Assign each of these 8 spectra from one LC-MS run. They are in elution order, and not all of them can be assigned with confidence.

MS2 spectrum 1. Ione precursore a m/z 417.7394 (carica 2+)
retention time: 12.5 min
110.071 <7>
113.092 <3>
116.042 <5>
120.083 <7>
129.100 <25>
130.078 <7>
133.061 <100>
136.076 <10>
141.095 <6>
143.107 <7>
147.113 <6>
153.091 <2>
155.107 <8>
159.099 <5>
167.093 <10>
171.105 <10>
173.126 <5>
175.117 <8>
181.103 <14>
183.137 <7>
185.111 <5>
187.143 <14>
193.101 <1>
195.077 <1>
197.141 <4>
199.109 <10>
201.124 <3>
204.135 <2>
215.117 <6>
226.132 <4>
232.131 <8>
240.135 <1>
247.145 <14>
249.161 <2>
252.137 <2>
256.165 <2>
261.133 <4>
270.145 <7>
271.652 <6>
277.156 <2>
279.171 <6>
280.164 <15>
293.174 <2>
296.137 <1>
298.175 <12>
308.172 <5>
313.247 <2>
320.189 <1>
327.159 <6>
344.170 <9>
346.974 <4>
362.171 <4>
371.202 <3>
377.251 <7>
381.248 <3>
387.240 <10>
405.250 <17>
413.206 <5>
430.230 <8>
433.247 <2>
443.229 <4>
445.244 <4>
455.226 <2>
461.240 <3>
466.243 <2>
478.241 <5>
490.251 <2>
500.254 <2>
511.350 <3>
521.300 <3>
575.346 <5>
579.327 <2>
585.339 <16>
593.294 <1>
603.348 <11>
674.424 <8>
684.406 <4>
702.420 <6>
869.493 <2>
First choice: KIYPTVN
Assignment confidence: 0.80
What each peak is: {"133.061": "y1", "405.250": "b3", "585.339": "b5-H2O", "280.164": "int. PTV-H2O", "298.175": "int. PTV", "603.348": "b5", "136.076": "Y immonium", "387.240": "b3-H2O", "430.230": "y4", "232.131": "y2", "674.424": "a6", "377.251": "a3", "702.420": "b6", "413.206": "y4-NH3", "362.171": "int. YPT", "684.406": "b6-H2O", "461.240": "int. YPTV", "293.174": "b5-H2O²⁺", "593.294": "y5"}

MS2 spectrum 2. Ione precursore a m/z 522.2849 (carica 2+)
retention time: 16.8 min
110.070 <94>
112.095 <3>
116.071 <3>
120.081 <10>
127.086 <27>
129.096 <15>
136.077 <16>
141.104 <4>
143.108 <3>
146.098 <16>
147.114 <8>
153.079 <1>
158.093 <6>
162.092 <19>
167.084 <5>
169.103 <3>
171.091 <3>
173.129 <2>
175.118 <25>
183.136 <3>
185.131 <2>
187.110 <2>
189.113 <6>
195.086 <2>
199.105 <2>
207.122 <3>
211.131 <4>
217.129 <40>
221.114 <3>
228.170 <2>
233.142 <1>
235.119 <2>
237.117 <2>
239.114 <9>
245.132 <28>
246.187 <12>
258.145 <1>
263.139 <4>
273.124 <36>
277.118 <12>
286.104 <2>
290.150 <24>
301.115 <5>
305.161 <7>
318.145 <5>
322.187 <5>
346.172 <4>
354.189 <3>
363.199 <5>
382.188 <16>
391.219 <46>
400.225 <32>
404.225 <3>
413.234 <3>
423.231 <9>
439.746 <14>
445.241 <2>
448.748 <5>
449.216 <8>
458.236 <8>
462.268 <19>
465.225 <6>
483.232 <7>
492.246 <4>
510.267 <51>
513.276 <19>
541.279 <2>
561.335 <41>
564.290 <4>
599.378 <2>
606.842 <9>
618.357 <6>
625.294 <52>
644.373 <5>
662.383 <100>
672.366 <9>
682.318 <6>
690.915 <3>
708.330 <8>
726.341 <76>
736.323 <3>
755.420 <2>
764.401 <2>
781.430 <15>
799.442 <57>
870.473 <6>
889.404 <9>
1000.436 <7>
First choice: [+26.0157]-FAHTVVTSR
Assignment confidence: 0.85
Modifications: an acetaldehyde adduct on the N-terminus | Organism: Homo sapiens
What each peak is: {"662.383": "y6", "110.070": "H immonium", "799.442": "y7", "391.219": "y7-H2O²⁺", "561.335": "y5", "400.225": "y7²⁺", "175.118": "y1", "462.268": "y4", "513.276": "precursor-H2O²⁺", "382.188": "b3", "146.098": "a1", "781.430": "y7-H2O", "120.081": "F immonium", "239.114": "int. HT", "483.232": "b4", "870.473": "y8", "158.093": "y1-NH3", "465.225": "b4-H2O", "363.199": "y3", "644.373": "y6-H2O", "346.172": "y3-NH3", "564.290": "b5-H2O", "354.189": "a3", "445.241": "y4-NH3"}

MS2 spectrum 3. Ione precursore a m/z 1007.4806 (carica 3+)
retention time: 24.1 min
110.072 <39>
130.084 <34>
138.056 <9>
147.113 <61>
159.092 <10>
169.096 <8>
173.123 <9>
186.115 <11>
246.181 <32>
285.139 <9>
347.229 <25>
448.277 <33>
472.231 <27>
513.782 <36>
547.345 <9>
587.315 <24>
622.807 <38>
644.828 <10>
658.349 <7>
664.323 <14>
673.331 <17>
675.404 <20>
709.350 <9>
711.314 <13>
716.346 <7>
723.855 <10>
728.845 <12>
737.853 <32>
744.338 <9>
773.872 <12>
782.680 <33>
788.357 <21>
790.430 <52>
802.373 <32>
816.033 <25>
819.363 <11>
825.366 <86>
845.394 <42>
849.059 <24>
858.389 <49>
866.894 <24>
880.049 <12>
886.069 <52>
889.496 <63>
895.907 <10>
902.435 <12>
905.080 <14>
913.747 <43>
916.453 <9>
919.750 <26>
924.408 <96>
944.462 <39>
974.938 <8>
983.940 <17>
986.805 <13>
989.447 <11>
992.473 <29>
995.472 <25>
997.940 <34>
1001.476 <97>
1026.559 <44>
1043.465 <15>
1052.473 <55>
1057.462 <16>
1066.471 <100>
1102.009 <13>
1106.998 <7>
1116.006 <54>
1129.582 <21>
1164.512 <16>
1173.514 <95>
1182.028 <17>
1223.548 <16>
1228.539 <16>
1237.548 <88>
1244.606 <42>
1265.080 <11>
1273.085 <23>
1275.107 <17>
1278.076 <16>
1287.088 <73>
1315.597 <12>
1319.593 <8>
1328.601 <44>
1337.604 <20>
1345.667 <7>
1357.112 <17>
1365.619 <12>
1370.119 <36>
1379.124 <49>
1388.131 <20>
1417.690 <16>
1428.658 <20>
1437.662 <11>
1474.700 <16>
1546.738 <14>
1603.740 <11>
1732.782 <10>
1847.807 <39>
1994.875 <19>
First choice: WERPFEVK[+57.0215]DTEEEDFHVDQVTTVK
Assignment confidence: 0.65
Runners-up: WERPFEVKD[+57.0215]TEEEDFHVDQVTTVK 0.10
The site of the modification is ambiguous.
What each peak is under the best match: {"1066.471": "b16²⁺", "1001.476": "precursor-H2O³⁺", "924.408": "b14²⁺", "1173.514": "b18²⁺", "1237.548": "b19²⁺", "1287.088": "b20²⁺", "889.496": "y8", "147.113": "y1", "1116.006": "b17²⁺", "790.430": "y7", "858.389": "b13-NH3²⁺", "1379.124": "b22-H2O²⁺", "1026.559": "y9", "845.394": "b6", "1244.606": "b9", "944.462": "b7", "110.072": "H immonium", "1847.807": "b14", "622.807": "b9²⁺", "513.782": "y9²⁺", "997.940": "b15²⁺", "130.084": "y1-NH3", "448.277": "y4", "737.853": "b11²⁺", "246.181": "y2", "802.373": "b12²⁺", "472.231": "b3", "347.229": "y3", "866.894": "b13²⁺", "587.315": "y10²⁺", "1129.582": "b8", "675.404": "y6", "1337.604": "b21²⁺", "1388.131": "b22²⁺", "1428.658": "b23-H2O²⁺", "1994.875": "b15", "673.331": "b10²⁺", "1275.107": "y21²⁺", "1057.462": "b16-H2O²⁺", "1164.512": "b18-H2O²⁺", "1417.690": "y12", "1278.076": "b20-H2O²⁺", "1474.700": "b11", "1228.539": "b19-H2O²⁺", "664.323": "b10-H2O²⁺", "1546.738": "y13", "728.845": "b11-H2O²⁺", "773.872": "y13²⁺", "902.435": "y22³⁺", "1437.662": "b23²⁺", "1603.740": "b12", "1732.782": "b13", "644.828": "y11²⁺", "159.092": "W immonium", "547.345": "y5", "709.350": "y12²⁺", "716.346": "b5", "1106.998": "b17-H2O²⁺"}

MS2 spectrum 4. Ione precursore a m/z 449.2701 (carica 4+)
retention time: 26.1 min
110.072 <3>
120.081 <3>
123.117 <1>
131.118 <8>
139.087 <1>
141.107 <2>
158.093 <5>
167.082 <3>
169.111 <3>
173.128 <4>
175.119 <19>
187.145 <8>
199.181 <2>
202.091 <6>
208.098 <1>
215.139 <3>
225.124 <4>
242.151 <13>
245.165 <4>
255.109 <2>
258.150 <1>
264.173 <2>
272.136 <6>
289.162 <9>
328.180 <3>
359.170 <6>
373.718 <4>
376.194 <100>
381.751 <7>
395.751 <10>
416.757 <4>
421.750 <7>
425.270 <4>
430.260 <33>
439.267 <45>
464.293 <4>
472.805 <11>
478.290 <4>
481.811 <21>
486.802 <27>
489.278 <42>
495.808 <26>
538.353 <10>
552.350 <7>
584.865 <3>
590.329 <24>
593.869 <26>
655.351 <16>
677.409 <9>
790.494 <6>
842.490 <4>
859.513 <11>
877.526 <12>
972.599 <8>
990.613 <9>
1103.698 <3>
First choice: LQLKH[+57.0215]LSLLTTLSNR
Assignment confidence: 0.35
Runners-up: LQLK[+57.0215]HLSLLTTLSNR 0.35
The site of the modification is ambiguous.
What each peak is under the best match: {"376.194": "y3", "439.267": "b7²⁺", "489.278": "y4", "430.260": "b7-H2O²⁺", "486.802": "b8-H2O²⁺", "593.869": "b10-H2O²⁺", "495.808": "b8²⁺", "590.329": "y5", "175.119": "y1", "242.151": "b2", "877.526": "b7", "859.513": "b7-H2O", "395.751": "b6²⁺", "289.162": "y2", "990.613": "b8", "677.409": "b5", "187.145": "int. LT-CO", "972.599": "b8-H2O", "552.350": "b9²⁺", "272.136": "y2-NH3", "359.170": "y3-NH3", "790.494": "b6", "158.093": "y1-NH3", "225.124": "b2-NH3", "110.072": "H immonium", "215.139": "int. LT", "1103.698": "b9", "264.173": "b6³⁺"}

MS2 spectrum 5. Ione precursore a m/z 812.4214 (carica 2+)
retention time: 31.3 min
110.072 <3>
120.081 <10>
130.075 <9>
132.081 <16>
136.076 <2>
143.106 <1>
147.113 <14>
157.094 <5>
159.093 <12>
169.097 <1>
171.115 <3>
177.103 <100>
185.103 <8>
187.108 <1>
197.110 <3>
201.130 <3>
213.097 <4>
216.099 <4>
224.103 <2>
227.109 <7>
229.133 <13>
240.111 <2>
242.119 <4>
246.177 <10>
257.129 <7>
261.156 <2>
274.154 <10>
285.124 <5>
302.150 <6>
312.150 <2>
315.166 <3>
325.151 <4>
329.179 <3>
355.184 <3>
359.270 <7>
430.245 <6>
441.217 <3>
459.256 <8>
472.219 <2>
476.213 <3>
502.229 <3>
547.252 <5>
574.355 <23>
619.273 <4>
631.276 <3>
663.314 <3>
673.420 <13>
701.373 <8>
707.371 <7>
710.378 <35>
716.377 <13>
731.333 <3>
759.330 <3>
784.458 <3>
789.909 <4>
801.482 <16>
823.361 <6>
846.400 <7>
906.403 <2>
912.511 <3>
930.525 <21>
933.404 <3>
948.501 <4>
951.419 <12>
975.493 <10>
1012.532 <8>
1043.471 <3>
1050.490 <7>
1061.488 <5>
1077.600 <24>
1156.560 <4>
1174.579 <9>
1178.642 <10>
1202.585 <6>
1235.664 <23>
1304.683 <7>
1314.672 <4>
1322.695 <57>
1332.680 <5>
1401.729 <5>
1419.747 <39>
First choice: [+57.0215]-FPSGTFEQVSQLVK
Assignment confidence: 0.70
What each peak is: {"177.103": "a1", "1322.695": "y12", "1419.747": "y13", "710.378": "y13²⁺", "1077.600": "y9", "574.355": "y5", "1235.664": "y11", "930.525": "y8", "801.482": "y7", "147.113": "y1", "673.420": "y6", "951.419": "b8", "274.154": "a2", "1178.642": "y10", "120.081": "F immonium", "701.373": "y13-H2O²⁺", "1304.683": "y12-H2O", "1050.490": "b9", "302.150": "b2", "823.361": "b7", "547.252": "b5", "1401.729": "y13-H2O", "216.099": "int. SQ", "619.273": "int. PSGTFE", "784.458": "y7-NH3", "912.511": "y8-H2O", "933.404": "b8-H2O", "315.166": "int. QVS", "187.108": "int. VS", "169.097": "int. VS-H2O"}

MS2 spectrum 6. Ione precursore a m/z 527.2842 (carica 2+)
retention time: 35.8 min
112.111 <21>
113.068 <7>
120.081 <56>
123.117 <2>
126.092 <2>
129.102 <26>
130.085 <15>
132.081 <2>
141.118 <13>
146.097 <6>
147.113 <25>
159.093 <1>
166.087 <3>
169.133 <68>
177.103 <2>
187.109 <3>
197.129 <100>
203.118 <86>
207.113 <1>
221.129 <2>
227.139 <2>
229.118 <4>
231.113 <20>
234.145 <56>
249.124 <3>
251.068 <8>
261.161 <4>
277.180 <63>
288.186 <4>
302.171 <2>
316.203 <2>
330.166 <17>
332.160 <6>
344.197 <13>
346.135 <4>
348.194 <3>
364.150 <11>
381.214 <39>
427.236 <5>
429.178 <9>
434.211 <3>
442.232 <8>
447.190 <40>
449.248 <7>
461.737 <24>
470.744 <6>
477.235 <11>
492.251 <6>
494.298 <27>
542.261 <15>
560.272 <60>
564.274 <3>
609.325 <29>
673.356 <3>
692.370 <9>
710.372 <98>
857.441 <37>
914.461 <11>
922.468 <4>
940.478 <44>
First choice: [+26.0157]-LGFTDLFSK
Assignment confidence: 0.70
What each peak is: {"197.129": "b2", "710.372": "y6", "169.133": "a2", "560.272": "b5", "120.081": "F immonium", "234.145": "y2", "381.214": "y3", "857.441": "y7", "609.325": "y5", "494.298": "y4", "129.102": "y1-H2O", "147.113": "y1", "112.111": "a1", "231.113": "int. FT-H2O", "330.166": "int. TDL", "130.085": "y1-NH3", "542.261": "b5-H2O", "344.197": "b3", "364.150": "int. FTD", "477.235": "int. FTDL", "914.461": "y8", "427.236": "b4-H2O", "229.118": "int. DL", "261.161": "int. LF", "249.124": "int. FT", "673.356": "b6", "348.194": "int. LFS", "316.203": "a3", "221.129": "int. FT-CO"}

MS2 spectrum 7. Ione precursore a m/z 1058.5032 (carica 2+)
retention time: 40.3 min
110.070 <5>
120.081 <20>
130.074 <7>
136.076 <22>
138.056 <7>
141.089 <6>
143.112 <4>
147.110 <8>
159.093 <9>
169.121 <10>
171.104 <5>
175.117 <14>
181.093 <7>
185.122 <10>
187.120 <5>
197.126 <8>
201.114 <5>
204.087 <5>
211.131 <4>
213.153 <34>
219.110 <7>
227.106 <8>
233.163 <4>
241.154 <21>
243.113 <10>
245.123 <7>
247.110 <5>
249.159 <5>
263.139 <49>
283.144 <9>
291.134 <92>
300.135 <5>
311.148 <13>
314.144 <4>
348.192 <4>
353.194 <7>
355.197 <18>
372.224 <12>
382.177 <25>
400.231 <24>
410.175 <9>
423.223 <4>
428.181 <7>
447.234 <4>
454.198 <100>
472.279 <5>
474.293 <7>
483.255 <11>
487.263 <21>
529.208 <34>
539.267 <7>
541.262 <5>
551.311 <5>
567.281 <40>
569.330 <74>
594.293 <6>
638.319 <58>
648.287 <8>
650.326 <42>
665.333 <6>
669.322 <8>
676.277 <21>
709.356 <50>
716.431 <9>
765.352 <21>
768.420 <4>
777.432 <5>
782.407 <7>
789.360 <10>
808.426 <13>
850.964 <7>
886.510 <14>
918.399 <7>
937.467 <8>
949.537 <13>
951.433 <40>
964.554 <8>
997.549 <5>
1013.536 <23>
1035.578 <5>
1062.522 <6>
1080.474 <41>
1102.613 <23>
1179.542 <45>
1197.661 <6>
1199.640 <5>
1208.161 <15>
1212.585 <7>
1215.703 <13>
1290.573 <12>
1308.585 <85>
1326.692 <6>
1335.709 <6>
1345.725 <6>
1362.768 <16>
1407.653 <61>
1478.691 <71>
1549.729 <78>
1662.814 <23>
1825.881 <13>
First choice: [+26.0157]-TYYIAAVEVEWDYSPQR
Assignment confidence: 0.85
Modifications: an acetaldehyde adduct on the N-terminus | Organism: Homo sapiens
What each peak is: {"454.198": "b3", "291.134": "b2", "1308.585": "y10", "1549.729": "y13", "1478.691": "y12", "1407.653": "y11", "638.319": "b5", "709.356": "b6", "263.139": "a2", "1179.542": "y9", "650.326": "y5", "1080.474": "y8", "951.433": "y7", "567.281": "b4", "400.231": "y3", "1662.814": "y14", "136.076": "Y immonium", "487.263": "y4", "765.352": "y6", "175.117": "y1", "1825.881": "y15", "808.426": "b7", "1290.573": "y10-H2O", "159.093": "W immonium", "937.467": "b8", "348.192": "int. YIA"}

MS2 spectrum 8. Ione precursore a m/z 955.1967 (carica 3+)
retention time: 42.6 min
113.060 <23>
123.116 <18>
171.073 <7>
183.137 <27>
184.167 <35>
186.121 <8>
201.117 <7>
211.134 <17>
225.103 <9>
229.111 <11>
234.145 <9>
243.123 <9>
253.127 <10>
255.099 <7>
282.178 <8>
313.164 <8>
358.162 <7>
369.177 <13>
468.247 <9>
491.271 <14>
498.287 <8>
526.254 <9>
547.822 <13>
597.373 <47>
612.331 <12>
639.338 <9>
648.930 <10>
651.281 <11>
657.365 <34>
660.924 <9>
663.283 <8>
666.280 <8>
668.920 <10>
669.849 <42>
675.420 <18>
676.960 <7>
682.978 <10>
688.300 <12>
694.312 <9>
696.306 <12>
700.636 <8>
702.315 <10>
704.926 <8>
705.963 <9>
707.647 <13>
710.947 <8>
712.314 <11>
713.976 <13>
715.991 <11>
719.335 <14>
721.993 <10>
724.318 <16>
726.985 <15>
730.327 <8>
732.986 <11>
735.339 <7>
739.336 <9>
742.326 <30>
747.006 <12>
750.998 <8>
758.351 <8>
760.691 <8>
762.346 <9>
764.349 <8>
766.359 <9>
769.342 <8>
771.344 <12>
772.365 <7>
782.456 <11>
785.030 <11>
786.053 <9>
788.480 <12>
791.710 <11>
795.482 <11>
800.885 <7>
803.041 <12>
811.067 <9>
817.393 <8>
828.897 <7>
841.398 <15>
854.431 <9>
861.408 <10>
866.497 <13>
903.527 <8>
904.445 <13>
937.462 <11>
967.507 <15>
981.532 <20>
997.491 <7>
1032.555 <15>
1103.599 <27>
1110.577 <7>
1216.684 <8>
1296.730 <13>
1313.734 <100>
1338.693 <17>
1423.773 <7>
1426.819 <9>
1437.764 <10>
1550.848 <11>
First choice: LAQK[+57.0215]VPTADLEDVLPLAEDITNILSK
Assignment confidence: 0.45
Runners-up: [+57.0215]-LAQKVPTADLEDVLPLAEDITNILSK 0.25
The site of the modification is ambiguous.
What each peak is under the best match: {"1313.734": "y12", "597.373": "b5", "669.849": "b12²⁺", "657.365": "y12²⁺", "1103.599": "y10", "981.532": "b9", "1338.693": "b12", "1032.555": "y9", "491.271": "b9²⁺", "547.822": "b10²⁺", "1296.730": "y12-NH3", "866.497": "b8", "788.480": "y7", "612.331": "b11²⁺", "795.482": "b7", "1550.848": "b14", "1437.764": "b13", "1426.819": "y13", "639.338": "int. PLAEDI", "526.254": "int. PLAED", "234.145": "y2", "1216.684": "y11", "903.527": "y8", "358.162": "int. DLE"}

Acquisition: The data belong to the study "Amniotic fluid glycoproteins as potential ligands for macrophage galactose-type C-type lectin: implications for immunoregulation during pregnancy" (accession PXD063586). The sample material stems from Homo sapiens. Conditions of this sample: material: amniotic fluid. Protein cleavage by trypsin. The measurements were made on Orbitrap Exploris 480.